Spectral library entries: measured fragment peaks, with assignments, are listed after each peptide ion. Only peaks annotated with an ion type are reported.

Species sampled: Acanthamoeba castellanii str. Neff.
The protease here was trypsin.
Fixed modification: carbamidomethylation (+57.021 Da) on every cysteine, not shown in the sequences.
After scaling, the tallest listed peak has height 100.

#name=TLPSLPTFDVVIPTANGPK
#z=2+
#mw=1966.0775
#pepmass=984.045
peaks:
120.081 7 <F immonium>; 129.102 2 <y1-H2O>; 167.082 10 <int PS-H2O>;
185.092 9 <int PS>; 187.144 6 <a2>; 199.108 3 <int PT>;
215.140 6 <b2>; 280.166 23 <int LPS-H2O>; 298.176 8 <int LPS>;
301.189 2 <y3>; 381.213 9 <b4-H2O>; 399.224 2 <b4>;
461.202 6 <int PTFD>; 484.315 2 <a5>; 494.295 5 <b5-H2O>;
512.312 2 <b5>; 560.274 4 <int PTFDV>; 659.342 7 <int PTFDVV>;
667.341 4 <y7-NH3>; 684.368 44 <y7>; 784.939 2 <y15 2+>;
797.454 17 <y8>; 896.520 18 <y9>; 995.589 9 <y10>;
1110.615 10 <y11>; 1152.646 2 <b11-H2O>; 1358.743 4 <y13>;
1438.746 2 <y14-NH3>; 1455.782 100 <y14>
How sure: 99%

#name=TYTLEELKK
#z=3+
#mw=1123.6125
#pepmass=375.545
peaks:
102.055 9 <E immonium>; 129.102 79 <y1-H2O>; 136.076 61 <Y immonium>;
147.113 27 <y1>; 237.123 100 <a2>; 265.119 7 <b2>;
275.208 14 <y2>; 372.177 6 <int LEE>; 388.293 9 <y3>;
430.757 10 <y7 2+>; 517.335 10 <y4>; 628.363 12 <y5-H2O>;
646.377 65 <y5>; 759.462 28 <y6>
How sure: 99%